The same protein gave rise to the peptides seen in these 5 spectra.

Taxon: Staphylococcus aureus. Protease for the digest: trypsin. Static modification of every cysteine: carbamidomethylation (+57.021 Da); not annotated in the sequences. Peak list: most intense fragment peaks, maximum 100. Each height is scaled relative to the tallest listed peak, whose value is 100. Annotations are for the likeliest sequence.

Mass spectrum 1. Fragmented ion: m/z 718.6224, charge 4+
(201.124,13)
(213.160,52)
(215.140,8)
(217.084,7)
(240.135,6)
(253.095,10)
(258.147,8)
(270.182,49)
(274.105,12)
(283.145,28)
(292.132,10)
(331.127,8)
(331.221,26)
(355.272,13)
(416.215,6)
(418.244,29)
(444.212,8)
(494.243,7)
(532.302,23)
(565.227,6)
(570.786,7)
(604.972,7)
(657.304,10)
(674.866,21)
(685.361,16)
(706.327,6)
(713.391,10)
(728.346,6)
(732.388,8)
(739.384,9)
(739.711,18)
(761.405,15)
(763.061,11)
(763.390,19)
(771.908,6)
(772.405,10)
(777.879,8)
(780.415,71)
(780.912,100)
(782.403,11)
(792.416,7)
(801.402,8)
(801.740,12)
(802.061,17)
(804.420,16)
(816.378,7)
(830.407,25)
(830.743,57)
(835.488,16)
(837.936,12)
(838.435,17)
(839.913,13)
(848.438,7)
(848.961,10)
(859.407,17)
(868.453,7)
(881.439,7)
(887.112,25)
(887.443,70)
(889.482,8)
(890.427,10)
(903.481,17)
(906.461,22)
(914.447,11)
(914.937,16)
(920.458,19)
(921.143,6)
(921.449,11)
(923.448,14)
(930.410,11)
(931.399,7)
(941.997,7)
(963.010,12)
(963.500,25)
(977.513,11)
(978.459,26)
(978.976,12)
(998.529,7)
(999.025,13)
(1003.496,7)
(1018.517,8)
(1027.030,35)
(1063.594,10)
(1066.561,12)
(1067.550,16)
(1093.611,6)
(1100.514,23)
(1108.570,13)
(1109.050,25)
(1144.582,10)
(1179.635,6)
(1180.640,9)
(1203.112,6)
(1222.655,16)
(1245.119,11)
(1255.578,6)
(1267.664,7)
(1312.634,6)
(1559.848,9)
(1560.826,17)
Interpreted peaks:
331.221	y2
835.488	y6
418.244	y6^2
1063.594	y8
532.302	y8^2
674.866	y11^2
1559.848	y13
780.415	y13^2
837.936	y14^2
906.461	y15^2
963.010	y16^2
998.529	y17^2
1027.030	y18^2
1108.570	y19^2
739.384	y19^3
763.061	y20^3
801.402	y21^3
1245.119	y22^2
830.407	y22^3
887.112	y24^3
213.160	b2
270.182	b3
1312.634	b13
1100.514	b21^2
771.908	y13-NH3^2
1018.517	y18-NH3^2
1179.635	b12-H2O
838.435	b17-H2O^2
240.135	GIS-H2O internal
258.147	GIS internal
274.105	SDA internal
292.132	AYG internal
763.390	y20^3 iso1
772.405	y13-NH3^2 iso1
780.912	y13^2 iso1
801.740	y21^3 iso1
830.743	y22^3 iso1
887.443	y24^3 iso1
999.025	y17^2 iso1
1180.640	b12-H2O iso1
Peptide matches:
* IVGISDAYGALHDPNGLDIDYLLDRR (0.99)

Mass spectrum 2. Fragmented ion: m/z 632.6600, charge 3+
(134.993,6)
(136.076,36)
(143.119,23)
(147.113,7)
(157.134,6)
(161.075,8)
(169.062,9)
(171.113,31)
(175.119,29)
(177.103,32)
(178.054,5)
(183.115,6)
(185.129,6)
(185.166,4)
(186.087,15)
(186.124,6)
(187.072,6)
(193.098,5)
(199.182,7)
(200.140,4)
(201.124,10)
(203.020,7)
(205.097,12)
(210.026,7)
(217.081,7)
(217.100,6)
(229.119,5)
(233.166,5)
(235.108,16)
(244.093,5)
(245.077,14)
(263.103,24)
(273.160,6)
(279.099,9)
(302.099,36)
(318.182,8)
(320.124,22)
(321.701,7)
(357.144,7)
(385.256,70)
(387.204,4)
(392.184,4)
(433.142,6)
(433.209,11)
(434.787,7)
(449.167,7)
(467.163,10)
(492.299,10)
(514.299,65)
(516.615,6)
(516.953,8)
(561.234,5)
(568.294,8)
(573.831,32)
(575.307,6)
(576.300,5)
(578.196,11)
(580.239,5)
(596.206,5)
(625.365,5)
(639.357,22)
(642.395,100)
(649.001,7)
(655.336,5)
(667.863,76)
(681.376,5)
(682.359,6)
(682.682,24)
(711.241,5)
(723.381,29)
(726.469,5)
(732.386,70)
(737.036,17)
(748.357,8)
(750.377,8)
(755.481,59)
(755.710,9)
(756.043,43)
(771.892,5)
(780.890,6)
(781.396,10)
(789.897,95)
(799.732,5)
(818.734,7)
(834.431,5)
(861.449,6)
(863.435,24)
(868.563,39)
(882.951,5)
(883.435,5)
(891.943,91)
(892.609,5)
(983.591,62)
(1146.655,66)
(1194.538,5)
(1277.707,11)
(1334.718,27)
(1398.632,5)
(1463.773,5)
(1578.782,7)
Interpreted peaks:
175.119	y1
385.256	y3
514.299	y4
642.395	y5
321.701	y5^2
755.481	y6
868.563	y7
434.787	y7^2
983.591	y8
492.299	y8^2
1146.655	y9
573.831	y9^2
1277.707	y10
639.357	y10^2
1334.718	y11
667.863	y11^2
1463.773	y12
732.386	y12^2
1578.782	y13
789.897	y13^2
863.435	y14^2
891.943	y15^2
171.113	b2
318.182	b3
433.209	b4
625.365	y5-NH3
723.381	y12-H2O^2
780.890	y13-H2O^2
883.435	y15-NH3^2
143.119	a2
169.062	EG-H2O internal
177.103	GF-CO internal
187.072	EG internal
201.124	DL-CO internal
205.097	GF internal
217.081	DE-CO internal
229.119	DL internal
235.108	FD-CO internal
245.077	DE internal
263.103	FD internal
279.099	YD internal
302.099	DEG internal
320.124	GFD internal
392.184	YDL internal
433.142	DEGM internal
449.167	GFDE internal
467.163	GMYD internal
136.076	imm. Y
781.396	y13-H2O^2 iso1
Peptide matches:
* LGFDEGMYDLIKEPLR (0.99)

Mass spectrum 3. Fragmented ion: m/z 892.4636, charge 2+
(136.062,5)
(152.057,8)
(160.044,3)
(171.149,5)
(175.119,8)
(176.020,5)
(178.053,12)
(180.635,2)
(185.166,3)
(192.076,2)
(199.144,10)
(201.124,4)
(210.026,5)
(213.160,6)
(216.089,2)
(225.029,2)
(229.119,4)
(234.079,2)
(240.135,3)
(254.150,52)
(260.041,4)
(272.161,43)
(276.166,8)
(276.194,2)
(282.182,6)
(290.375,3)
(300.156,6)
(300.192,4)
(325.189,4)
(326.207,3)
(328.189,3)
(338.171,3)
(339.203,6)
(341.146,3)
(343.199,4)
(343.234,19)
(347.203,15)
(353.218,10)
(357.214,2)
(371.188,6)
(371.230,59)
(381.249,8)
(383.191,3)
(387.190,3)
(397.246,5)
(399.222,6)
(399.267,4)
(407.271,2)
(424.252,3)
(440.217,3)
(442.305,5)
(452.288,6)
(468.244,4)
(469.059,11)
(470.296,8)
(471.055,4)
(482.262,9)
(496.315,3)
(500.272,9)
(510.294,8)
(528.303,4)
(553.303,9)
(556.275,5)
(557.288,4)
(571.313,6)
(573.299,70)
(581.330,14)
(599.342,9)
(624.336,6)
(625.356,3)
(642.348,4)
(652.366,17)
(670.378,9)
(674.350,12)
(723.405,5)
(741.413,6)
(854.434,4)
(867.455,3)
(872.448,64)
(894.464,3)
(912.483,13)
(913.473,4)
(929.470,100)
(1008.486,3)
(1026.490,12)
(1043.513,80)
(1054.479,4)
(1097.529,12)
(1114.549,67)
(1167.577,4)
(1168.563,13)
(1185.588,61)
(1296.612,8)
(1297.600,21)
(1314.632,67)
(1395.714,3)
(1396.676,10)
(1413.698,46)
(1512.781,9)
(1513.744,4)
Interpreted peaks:
175.119	y1
276.166	y2
347.203	y3
573.299	y5
674.350	y6
872.448	y8
929.470	y9
1043.513	y10
1114.549	y11
1185.588	y12
1314.632	y13
1413.698	y14
1512.781	y15
272.161	b3
371.230	b4
470.296	b5
599.342	b6
670.378	b7
741.413	b8
912.483	b10
556.275	y5-NH3
854.434	y8-H2O
1026.490	y10-NH3
1097.529	y11-NH3
1167.577	y12-H2O
1168.563	y12-NH3
1296.612	y13-H2O
1297.600	y13-NH3
1396.676	y14-NH3
254.150	b3-H2O
353.218	b4-H2O
452.288	b5-H2O
581.330	b6-H2O
652.366	b7-H2O
723.405	b8-H2O
894.464	b10-H2O
343.234	a4
442.305	a5
171.149	VV-CO internal
185.166	IV-CO internal
199.144	VV internal
201.124	SI internal
213.160	IV internal
229.119	VE internal
282.182	SIV-H2O internal
300.156	VEA internal
300.192	SIV internal
328.189	VVE internal
399.222	VVEA internal
Peptide matches:
* ASIVVEAANGPTTPEATR (0.99)

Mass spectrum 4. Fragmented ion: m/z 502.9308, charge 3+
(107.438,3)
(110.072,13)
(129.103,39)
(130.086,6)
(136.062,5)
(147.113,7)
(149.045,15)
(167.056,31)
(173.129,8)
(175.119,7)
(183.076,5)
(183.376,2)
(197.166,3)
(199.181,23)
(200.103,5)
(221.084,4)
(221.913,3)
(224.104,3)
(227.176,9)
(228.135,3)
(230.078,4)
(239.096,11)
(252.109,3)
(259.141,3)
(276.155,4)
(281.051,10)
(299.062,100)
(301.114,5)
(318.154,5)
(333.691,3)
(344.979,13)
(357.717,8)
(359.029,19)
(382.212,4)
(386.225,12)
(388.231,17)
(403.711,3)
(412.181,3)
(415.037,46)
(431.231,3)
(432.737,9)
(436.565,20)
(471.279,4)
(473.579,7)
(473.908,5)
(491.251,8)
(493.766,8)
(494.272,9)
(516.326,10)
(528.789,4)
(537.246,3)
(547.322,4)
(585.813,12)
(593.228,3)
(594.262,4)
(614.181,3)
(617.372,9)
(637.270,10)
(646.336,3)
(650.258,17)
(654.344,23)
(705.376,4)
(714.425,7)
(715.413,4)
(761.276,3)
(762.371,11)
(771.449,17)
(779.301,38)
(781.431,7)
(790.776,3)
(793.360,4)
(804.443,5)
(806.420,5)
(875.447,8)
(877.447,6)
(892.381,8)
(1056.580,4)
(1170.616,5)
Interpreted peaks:
175.119	y1
388.231	y4
516.326	y5
617.372	y6
714.425	y7
357.717	y7^2
771.449	y8
386.225	y8^2
471.279	y10^2
1056.580	y11
528.789	y11^2
1170.616	y12
585.813	y12^2
654.344	y13^2
436.565	y13^3
200.103	b2
637.270	b6
793.360	b8
183.076	b2-NH3
228.135	AVG internal
301.114	NDA internal
110.072	imm. H
Peptide matches:
* AQHNDAVGPTKGGVR (0.99)

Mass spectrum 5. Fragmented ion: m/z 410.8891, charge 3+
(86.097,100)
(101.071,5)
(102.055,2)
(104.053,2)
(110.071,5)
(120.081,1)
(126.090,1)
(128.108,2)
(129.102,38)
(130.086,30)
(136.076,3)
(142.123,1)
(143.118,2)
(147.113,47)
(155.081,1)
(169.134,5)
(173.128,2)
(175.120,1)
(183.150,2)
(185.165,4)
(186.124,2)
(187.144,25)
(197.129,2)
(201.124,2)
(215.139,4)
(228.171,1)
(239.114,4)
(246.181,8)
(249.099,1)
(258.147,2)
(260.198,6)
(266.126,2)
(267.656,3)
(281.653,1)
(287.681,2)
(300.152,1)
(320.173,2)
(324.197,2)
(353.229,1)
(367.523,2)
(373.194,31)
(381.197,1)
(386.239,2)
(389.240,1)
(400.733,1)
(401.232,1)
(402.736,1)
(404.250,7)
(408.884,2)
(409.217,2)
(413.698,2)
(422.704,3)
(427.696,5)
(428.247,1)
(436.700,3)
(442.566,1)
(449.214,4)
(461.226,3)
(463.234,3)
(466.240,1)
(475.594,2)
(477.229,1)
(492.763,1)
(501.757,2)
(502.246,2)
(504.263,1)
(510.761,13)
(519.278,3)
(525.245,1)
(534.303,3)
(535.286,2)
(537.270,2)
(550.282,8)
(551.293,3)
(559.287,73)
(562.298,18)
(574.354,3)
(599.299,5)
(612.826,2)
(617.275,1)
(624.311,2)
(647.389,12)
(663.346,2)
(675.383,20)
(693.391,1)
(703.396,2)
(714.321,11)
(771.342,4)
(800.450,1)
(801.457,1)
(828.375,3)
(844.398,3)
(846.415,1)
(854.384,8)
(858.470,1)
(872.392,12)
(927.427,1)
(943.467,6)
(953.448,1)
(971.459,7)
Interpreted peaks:
147.113	y1
246.181	y2
404.250	y4
519.278	y5
461.226	y8^2
510.761	y9^2
559.287	y10^2
373.194	y10^3
129.102	y1-H2O
130.086	y1-NH3
228.171	y2-H2O
386.239	y4-H2O
502.246	y5-NH3
617.275	y6-NH3
501.757	y9-H2O^2
550.282	y10-H2O^2
183.150	a2
169.134	PV-CO internal
173.128	TV-CO internal
197.129	PV internal
201.124	TV internal
258.147	GTV internal
353.229	PVR internal
599.299	PVRMD internal
714.321	PVRMDD internal
86.097	imm. L/I
104.053	imm. M
Peptide matches:
* IPVRMDDGTVK (0.99)

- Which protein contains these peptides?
  NAD-specific glutamate dehydrogenase (gluD, Q99VD0).

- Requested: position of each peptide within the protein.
  LGFDEGMYDLIKEPLR (22-37), IPVRMDDGTVK (43-53), AQHNDAVGPTKGGVR (60-74), IVGISDAYGALHDPNGLDIDYLLDRR (237-262), ASIVVEAANGPTTPEATR (308-325).

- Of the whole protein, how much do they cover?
  86 out of 414 residues (21%).